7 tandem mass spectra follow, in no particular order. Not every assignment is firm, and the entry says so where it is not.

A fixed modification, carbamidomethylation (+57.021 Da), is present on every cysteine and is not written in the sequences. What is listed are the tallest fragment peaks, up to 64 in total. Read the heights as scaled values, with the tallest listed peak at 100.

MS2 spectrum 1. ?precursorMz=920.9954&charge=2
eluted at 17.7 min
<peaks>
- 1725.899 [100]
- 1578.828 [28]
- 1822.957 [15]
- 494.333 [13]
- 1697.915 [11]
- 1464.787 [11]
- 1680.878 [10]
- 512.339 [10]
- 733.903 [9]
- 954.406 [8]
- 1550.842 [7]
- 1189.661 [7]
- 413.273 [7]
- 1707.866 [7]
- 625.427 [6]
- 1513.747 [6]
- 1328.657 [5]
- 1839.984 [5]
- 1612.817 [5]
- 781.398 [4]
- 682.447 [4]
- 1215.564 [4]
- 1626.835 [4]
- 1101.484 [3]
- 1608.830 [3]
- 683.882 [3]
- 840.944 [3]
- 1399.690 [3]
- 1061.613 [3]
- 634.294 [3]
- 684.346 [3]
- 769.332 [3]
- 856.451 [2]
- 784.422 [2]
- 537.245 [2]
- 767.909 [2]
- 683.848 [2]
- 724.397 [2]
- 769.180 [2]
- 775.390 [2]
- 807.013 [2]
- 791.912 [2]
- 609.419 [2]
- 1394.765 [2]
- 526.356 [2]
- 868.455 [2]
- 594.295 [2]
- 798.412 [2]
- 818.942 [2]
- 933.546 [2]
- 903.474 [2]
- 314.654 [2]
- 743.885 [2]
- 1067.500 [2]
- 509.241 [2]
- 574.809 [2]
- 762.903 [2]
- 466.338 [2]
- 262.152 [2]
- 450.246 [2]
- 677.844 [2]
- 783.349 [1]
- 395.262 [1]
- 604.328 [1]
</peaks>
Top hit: VLLSVLGNHQGAGFANFP (strong, 90%)
Peak annotations:
<peaks>
- 1725.899 [100] b17+
- 1578.828 [28] b16+
- 1822.957 [15] ?
- 494.333 [13] b5-H2O+
- 1697.915 [11] ?
- 1464.787 [11] b15+
- 1680.878 [10] ?
- 512.339 [10] b5+
- 733.903 [9] ?
- 954.406 [8] ?
- 1550.842 [7] a16+
- 1189.661 [7] b12+
- 413.273 [7] b4+
- 1707.866 [7] ?
- 625.427 [6] b6+
- 1513.747 [6] ?
- 1328.657 [5] ?
- 1839.984 [5] ?
- 1612.817 [5] ?
- 781.398 [4] b16-NH3++
- 682.447 [4] b7+
- 1215.564 [4] ?
- 1626.835 [4] ?
- 1101.484 [3] ?
- 1608.830 [3] ?
- 683.882 [3] ?
- 840.944 [3] ?
- 1399.690 [3] ?
- 1061.613 [3] b10+
- 634.294 [3] ?
- 684.346 [3] ?
- 769.332 [3] ?
- 856.451 [2] ?
- 784.422 [2] ?
- 537.245 [2] ?
- 767.909 [2] ?
- 683.848 [2] ?
- 724.397 [2] ?
- 769.180 [2] ?
- 775.390 [2] ?
- 807.013 [2] ?
- 791.912 [2] ?
- 609.419 [2] ?
- 1394.765 [2] ?
- 526.356 [2] ?
- 868.455 [2] ?
- 594.295 [2] ?
- 798.412 [2] ?
- 818.942 [2] ?
- 933.546 [2] b9+
- 903.474 [2] ?
- 314.654 [2] ?
- 743.885 [2] ?
- 1067.500 [2] ?
- 509.241 [2] ?
- 574.809 [2] ?
- 762.903 [2] ?
- 466.338 [2] ?
- 262.152 [2] ?
- 450.246 [2] ?
- 677.844 [2] ?
- 783.349 [1] ?
- 395.262 [1] b4-H2O+
- 604.328 [1] ?
</peaks>

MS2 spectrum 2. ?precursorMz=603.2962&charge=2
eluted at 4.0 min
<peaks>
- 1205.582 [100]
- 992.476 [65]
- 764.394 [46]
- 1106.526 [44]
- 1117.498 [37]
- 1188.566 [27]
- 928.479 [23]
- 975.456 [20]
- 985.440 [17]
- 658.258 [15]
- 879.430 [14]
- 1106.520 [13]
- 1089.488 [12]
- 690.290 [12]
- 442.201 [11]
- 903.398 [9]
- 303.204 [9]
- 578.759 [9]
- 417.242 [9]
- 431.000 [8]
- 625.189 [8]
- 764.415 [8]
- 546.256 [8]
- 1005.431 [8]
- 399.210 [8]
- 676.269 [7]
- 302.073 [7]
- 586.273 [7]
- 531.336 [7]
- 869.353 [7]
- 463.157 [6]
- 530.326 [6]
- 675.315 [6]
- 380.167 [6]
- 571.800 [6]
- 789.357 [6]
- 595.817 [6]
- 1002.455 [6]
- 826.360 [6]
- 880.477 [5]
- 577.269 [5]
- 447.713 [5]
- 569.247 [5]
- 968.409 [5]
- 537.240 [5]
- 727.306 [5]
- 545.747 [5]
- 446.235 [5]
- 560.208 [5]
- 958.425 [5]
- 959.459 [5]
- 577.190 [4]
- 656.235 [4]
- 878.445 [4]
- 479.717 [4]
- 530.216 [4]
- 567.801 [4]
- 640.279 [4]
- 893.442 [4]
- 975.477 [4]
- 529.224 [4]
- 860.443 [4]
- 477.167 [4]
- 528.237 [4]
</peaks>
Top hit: VNNNSM(+15.99)LNVGK (very strong, 99%)
Peak annotations:
<peaks>
- 1205.582 [100] prec+
- 992.476 [65] y9+
- 764.394 [46] y7+
- 1106.526 [44] y10+
- 1117.498 [37] ?
- 1188.566 [27] ?
- 928.479 [23] y9-CH4SO+
- 975.456 [20] y9-NH3+
- 985.440 [17] b9-NH3+
- 658.258 [15] b6-H2O+
- 879.430 [14] ?
- 1106.520 [13] ?
- 1089.488 [12] y10-NH3+
- 690.290 [12] ?
- 442.201 [11] b4+
- 903.398 [9] b8+
- 303.204 [9] y3+
- 578.759 [9] ?
- 417.242 [9] y4+
- 431.000 [8] ?
- 625.189 [8] ?
- 764.415 [8] ?
- 546.256 [8] ?
- 1005.431 [8] ?
- 399.210 [8] ?
- 676.269 [7] b6+
- 302.073 [7] ?
- 586.273 [7] ?
- 531.336 [7] ?
- 869.353 [7] ?
- 463.157 [6] internal-NNSM(+15.99)
- 530.326 [6] y5+
- 675.315 [6] ?
- 380.167 [6] ?
- 571.800 [6] ?
- 789.357 [6] b7+
- 595.817 [6] ?
- 1002.455 [6] b9+
- 826.360 [6] ?
- 880.477 [5] ?
- 577.269 [5] ?
- 447.713 [5] ?
- 569.247 [5] ?
- 968.409 [5] ?
- 537.240 [5] ?
- 727.306 [5] ?
- 545.747 [5] ?
- 446.235 [5] ?
- 560.208 [5] ?
- 958.425 [5] ?
- 959.459 [5] ?
- 577.190 [4] ?
- 656.235 [4] ?
- 878.445 [4] y8+
- 479.717 [4] ?
- 530.216 [4] ?
- 567.801 [4] ?
- 640.279 [4] ?
- 893.442 [4] ?
- 975.477 [4] ?
- 529.224 [4] ?
- 860.443 [4] y8-H2O+
- 477.167 [4] ?
- 528.237 [4] ?
</peaks>

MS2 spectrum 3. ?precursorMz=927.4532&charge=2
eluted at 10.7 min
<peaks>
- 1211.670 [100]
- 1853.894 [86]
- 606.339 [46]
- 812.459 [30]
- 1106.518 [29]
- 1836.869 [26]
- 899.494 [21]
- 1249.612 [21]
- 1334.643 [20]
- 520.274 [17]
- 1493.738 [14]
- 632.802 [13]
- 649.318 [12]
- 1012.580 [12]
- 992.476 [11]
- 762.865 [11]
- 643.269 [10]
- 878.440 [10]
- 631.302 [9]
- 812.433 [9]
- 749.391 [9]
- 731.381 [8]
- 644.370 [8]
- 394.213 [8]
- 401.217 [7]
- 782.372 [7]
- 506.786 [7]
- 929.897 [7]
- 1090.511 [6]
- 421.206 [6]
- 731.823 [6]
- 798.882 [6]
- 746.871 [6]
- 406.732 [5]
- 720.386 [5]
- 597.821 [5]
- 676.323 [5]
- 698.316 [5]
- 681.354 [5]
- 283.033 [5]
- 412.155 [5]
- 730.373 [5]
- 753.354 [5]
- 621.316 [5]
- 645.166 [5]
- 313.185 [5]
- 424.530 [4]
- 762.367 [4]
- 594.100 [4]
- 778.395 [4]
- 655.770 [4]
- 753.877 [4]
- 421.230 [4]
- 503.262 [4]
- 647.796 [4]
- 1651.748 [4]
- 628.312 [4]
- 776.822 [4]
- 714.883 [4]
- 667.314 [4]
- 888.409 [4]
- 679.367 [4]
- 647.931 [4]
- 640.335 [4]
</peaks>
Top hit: SVAYVEVNNNSM(+15.99)LNVGK (very strong, 99%)
Peak annotations:
<peaks>
- 1211.670 [100] ?
- 1853.894 [86] prec+
- 606.339 [46] ?
- 812.459 [30] ?
- 1106.518 [29] y10+
- 1836.869 [26] ?
- 899.494 [21] ?
- 1249.612 [21] ?
- 1334.643 [20] y12+
- 520.274 [17] b5+
- 1493.738 [14] ?
- 632.802 [13] ?
- 649.318 [12] b6+
- 1012.580 [12] ?
- 992.476 [11] y9+
- 762.865 [11] ?
- 643.269 [10] ?
- 878.440 [10] y8+
- 631.302 [9] b6-H2O+
- 812.433 [9] ?
- 749.391 [9] ?
- 731.381 [8] ?
- 644.370 [8] ?
- 394.213 [8] ?
- 401.217 [7] ?
- 782.372 [7] ?
- 506.786 [7] ?
- 929.897 [7] ?
- 1090.511 [6] b10+
- 421.206 [6] b4+
- 731.823 [6] ?
- 798.882 [6] y14++
- 746.871 [6] ?
- 406.732 [5] ?
- 720.386 [5] ?
- 597.821 [5] ?
- 676.323 [5] ?
- 698.316 [5] ?
- 681.354 [5] ?
- 283.033 [5] ?
- 412.155 [5] ?
- 730.373 [5] b7-H2O+
- 753.354 [5] ?
- 621.316 [5] ?
- 645.166 [5] ?
- 313.185 [5] ?
- 424.530 [4] ?
- 762.367 [4] ?
- 594.100 [4] ?
- 778.395 [4] ?
- 655.770 [4] ?
- 753.877 [4] ?
- 421.230 [4] ?
- 503.262 [4] ?
- 647.796 [4] ?
- 1651.748 [4] ?
- 628.312 [4] ?
- 776.822 [4] ?
- 714.883 [4] ?
- 667.314 [4] ?
- 888.409 [4] ?
- 679.367 [4] ?
- 647.931 [4] ?
- 640.335 [4] ?
</peaks>

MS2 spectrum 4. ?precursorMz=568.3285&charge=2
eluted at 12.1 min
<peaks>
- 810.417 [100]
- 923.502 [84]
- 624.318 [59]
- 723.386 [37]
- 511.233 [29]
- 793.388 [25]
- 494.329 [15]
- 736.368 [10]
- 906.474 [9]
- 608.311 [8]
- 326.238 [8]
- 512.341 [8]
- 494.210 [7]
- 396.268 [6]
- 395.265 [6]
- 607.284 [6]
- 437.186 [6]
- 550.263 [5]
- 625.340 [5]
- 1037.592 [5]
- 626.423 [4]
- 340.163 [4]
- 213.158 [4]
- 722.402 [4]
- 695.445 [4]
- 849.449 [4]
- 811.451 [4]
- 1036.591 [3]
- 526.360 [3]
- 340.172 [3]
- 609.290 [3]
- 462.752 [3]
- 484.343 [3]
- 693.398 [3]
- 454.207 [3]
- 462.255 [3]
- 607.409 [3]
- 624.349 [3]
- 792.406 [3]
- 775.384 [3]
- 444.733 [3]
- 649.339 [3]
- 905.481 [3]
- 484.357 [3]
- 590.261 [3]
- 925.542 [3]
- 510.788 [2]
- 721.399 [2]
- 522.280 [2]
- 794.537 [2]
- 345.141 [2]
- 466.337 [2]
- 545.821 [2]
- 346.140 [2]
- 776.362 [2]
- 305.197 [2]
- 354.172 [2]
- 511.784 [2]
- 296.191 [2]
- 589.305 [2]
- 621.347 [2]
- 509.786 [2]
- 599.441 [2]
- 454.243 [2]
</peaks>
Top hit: none found

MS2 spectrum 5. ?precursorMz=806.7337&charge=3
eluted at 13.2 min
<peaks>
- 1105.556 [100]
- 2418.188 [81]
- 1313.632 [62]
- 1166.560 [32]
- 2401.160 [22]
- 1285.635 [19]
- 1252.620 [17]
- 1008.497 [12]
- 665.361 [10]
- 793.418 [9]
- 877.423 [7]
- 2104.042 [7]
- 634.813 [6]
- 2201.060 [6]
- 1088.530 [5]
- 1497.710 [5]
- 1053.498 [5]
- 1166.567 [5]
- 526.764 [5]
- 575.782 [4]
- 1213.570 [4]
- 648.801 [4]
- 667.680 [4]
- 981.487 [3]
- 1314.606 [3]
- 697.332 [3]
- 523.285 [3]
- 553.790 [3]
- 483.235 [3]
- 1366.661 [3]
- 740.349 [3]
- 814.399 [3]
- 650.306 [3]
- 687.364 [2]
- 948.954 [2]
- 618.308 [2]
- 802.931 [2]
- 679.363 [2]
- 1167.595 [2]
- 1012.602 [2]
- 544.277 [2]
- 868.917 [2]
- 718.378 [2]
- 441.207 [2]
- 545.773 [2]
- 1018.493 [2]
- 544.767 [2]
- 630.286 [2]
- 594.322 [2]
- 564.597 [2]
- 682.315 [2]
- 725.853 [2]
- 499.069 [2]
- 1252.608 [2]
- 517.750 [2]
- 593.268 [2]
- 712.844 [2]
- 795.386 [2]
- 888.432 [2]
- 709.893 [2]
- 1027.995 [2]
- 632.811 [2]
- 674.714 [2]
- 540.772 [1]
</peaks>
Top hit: VLGNHQGAGFANFPSQQAASAFAK (strong, 90%)
Peak annotations:
<peaks>
- 1105.556 [100] y11+
- 2418.188 [81] prec+
- 1313.632 [62] b13+
- 1166.560 [32] ?
- 2401.160 [22] ?
- 1285.635 [19] a13+
- 1252.620 [17] y12+
- 1008.497 [12] y10+
- 665.361 [10] y7+
- 793.418 [9] y8+
- 877.423 [7] b17++
- 2104.042 [7] ?
- 634.813 [6] ?
- 2201.060 [6] b22+
- 1088.530 [5] y11-NH3+
- 1497.710 [5] b15+
- 1053.498 [5] ?
- 1166.567 [5] b12+
- 526.764 [5] b11++
- 575.782 [4] ?
- 1213.570 [4] ?
- 648.801 [4] b13-NH3++
- 667.680 [4] ?
- 981.487 [3] b10+
- 1314.606 [3] ?
- 697.332 [3] b14-NH3++
- 523.285 [3] y5+
- 553.790 [3] ?
- 483.235 [3] ?
- 1366.661 [3] y13+
- 740.349 [3] b15-H2O++
- 814.399 [3] ?
- 650.306 [3] ?
- 687.364 [2] ?
- 948.954 [2] ?
- 618.308 [2] y12-NH3++
- 802.931 [2] ?
- 679.363 [2] ?
- 1167.595 [2] ?
- 1012.602 [2] ?
- 544.277 [2] y11-H2O++
- 868.917 [2] b17-NH3++
- 718.378 [2] ?
- 441.207 [2] internal-PSQQ
- 545.773 [2] ?
- 1018.493 [2] b21-H2O++
- 544.767 [2] y11-NH3++
- 630.286 [2] ?
- 594.322 [2] y6+
- 564.597 [2] ?
- 682.315 [2] ?
- 725.853 [2] ?
- 499.069 [2] ?
- 1252.608 [2] ?
- 517.750 [2] b11-H2O++
- 593.268 [2] ?
- 712.844 [2] ?
- 795.386 [2] ?
- 888.432 [2] ?
- 709.893 [2] ?
- 1027.995 [2] ?
- 632.811 [2] ?
- 674.714 [2] ?
- 540.772 [1] ?
</peaks>

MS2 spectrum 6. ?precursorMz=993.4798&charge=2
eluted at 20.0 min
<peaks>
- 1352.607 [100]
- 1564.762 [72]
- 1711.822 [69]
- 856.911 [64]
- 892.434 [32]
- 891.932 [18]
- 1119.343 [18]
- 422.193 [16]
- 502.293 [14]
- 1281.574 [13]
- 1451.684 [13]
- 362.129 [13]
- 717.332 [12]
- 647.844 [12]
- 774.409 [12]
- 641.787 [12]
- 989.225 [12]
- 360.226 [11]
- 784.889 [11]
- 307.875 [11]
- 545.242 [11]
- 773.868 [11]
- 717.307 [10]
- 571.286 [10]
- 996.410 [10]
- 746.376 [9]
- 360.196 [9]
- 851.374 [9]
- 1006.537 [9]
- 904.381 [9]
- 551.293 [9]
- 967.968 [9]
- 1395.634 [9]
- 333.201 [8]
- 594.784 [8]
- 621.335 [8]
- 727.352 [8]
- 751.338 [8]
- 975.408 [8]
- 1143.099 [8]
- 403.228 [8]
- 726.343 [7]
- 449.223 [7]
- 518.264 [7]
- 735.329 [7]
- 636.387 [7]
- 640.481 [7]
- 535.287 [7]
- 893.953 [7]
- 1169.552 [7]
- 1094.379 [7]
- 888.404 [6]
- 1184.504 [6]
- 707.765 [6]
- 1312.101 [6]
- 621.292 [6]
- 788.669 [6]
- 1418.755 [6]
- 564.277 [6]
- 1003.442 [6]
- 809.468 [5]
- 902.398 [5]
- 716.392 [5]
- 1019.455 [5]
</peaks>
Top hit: YTLADGGGNAFDVAVIFAAN (strong, 90%)
Peak annotations:
<peaks>
- 1352.607 [100] b14+
- 1564.762 [72] b16+
- 1711.822 [69] b17+
- 856.911 [64] ?
- 892.434 [32] ?
- 891.932 [18] ?
- 1119.343 [18] ?
- 422.193 [16] ?
- 502.293 [14] ?
- 1281.574 [13] b13+
- 1451.684 [13] b15+
- 362.129 [13] ?
- 717.332 [12] b8-H2O+
- 647.844 [12] ?
- 774.409 [12] ?
- 641.787 [12] ?
- 989.225 [12] ?
- 360.226 [11] internal-VIF
- 784.889 [11] ?
- 307.875 [11] ?
- 545.242 [11] ?
- 773.868 [11] ?
- 717.307 [10] ?
- 571.286 [10] ?
- 996.410 [10] ?
- 746.376 [9] ?
- 360.196 [9] b3-H2O+
- 851.374 [9] ?
- 1006.537 [9] ?
- 904.381 [9] ?
- 551.293 [9] ?
- 967.968 [9] ?
- 1395.634 [9] ?
- 333.201 [8] ?
- 594.784 [8] ?
- 621.335 [8] ?
- 727.352 [8] ?
- 751.338 [8] ?
- 975.408 [8] ?
- 1143.099 [8] ?
- 403.228 [8] ?
- 726.343 [7] ?
- 449.223 [7] ?
- 518.264 [7] y5-NH3+
- 735.329 [7] b8+
- 636.387 [7] ?
- 640.481 [7] ?
- 535.287 [7] y5+
- 893.953 [7] ?
- 1169.552 [7] ?
- 1094.379 [7] ?
- 888.404 [6] ?
- 1184.504 [6] ?
- 707.765 [6] ?
- 1312.101 [6] ?
- 621.292 [6] b6+
- 788.669 [6] ?
- 1418.755 [6] ?
- 564.277 [6] b5+
- 1003.442 [6] ?
- 809.468 [5] ?
- 902.398 [5] b10-H2O+
- 716.392 [5] ?
- 1019.455 [5] ?
</peaks>

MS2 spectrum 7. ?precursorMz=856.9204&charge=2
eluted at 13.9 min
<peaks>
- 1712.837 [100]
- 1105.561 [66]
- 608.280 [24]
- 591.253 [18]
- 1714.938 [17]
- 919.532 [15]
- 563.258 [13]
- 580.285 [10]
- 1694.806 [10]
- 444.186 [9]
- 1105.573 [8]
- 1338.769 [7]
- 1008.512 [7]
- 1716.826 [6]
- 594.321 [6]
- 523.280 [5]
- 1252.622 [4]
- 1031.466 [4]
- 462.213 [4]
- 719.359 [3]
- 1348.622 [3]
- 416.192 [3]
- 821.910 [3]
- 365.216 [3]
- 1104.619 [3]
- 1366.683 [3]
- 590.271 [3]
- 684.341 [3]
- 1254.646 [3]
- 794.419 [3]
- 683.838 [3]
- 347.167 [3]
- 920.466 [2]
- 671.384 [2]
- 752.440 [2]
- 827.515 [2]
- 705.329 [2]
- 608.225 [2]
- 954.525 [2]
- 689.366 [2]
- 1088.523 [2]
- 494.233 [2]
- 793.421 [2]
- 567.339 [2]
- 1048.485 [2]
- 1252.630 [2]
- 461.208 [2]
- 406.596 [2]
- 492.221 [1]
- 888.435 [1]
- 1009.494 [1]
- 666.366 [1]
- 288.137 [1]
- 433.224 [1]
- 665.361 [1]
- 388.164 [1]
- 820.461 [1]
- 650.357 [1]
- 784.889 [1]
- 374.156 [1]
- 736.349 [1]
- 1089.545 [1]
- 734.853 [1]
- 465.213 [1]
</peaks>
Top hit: AGFANFPSQQAASAFAK (very strong, 99%)
Peak annotations:
<peaks>
- 1712.837 [100] prec+
- 1105.561 [66] y11+
- 608.280 [24] b6+
- 591.253 [18] b6-NH3+
- 1714.938 [17] ?
- 919.532 [15] ?
- 563.258 [13] ?
- 580.285 [10] a6+
- 1694.806 [10] ?
- 444.186 [9] b5-NH3+
- 1105.573 [8] ?
- 1338.769 [7] ?
- 1008.512 [7] y10+
- 1716.826 [6] ?
- 594.321 [6] y6+
- 523.280 [5] y5+
- 1252.622 [4] ?
- 1031.466 [4] b10-NH3+
- 462.213 [4] ?
- 719.359 [3] y14++
- 1348.622 [3] b14+
- 416.192 [3] ?
- 821.910 [3] ?
- 365.216 [3] y3+
- 1104.619 [3] ?
- 1366.683 [3] y13+
- 590.271 [3] b6-H2O+
- 684.341 [3] y13++ isotope
- 1254.646 [3] ?
- 794.419 [3] ?
- 683.838 [3] y13++
- 347.167 [3] b4+
- 920.466 [2] ?
- 671.384 [2] ?
- 752.440 [2] ?
- 827.515 [2] ?
- 705.329 [2] b7+
- 608.225 [2] ?
- 954.525 [2] ?
- 689.366 [2] ?
- 1088.523 [2] y11-NH3+
- 494.233 [2] ?
- 793.421 [2] y8+
- 567.339 [2] ?
- 1048.485 [2] b10+
- 1252.630 [2] y12+
- 461.208 [2] b5+
- 406.596 [2] ?
- 492.221 [1] ?
- 888.435 [1] ?
- 1009.494 [1] ?
- 666.366 [1] ?
- 288.137 [1] ?
- 433.224 [1] ?
- 665.361 [1] y7+
- 388.164 [1] ?
- 820.461 [1] ?
- 650.357 [1] ?
- 784.889 [1] ?
- 374.156 [1] ?
- 736.349 [1] ?
- 1089.545 [1] ?
- 734.853 [1] ?
- 465.213 [1] ?
</peaks>

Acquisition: Enzyme: trypsin. Run on timsTOF Pro, fragmented with CID.